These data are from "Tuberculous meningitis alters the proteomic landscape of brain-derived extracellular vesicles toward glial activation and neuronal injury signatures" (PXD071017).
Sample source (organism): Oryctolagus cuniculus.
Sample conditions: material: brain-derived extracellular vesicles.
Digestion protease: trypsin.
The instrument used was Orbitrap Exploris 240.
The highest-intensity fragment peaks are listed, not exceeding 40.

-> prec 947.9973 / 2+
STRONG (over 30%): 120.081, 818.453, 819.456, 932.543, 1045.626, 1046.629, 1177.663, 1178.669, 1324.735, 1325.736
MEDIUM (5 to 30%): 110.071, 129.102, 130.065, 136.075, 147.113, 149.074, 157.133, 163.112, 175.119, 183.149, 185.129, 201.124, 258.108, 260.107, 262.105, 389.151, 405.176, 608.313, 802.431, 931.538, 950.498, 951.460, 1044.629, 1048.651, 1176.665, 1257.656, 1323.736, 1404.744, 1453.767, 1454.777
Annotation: 175.119 (y1 +R), 608.313 (y6), 818.453 (y8 +PI), 931.538 (y9 +L), 1044.629 (y10 +I), 185.129 (b2 +LA), 157.133 (a2), 389.151 (int(MQE)), 405.176 (int(QEF)), 120.081 (Imm-F)
Top candidate: LAMQEFMILPIGAASFR - 90%
Modifications: none; Chemical formula: C87H139N21O22S2; Calculated mass: 1893.9845 Da; Cleavages seen: 6 of 16; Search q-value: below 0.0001; From protein: Enolase (ENO1, A0A5F9CNK2); Protein positions: 261-277; Measured neutral mass: 1893.980 Da; Stretches of unproven order: L1-A2, M3-M7, P10-I11, G12-F16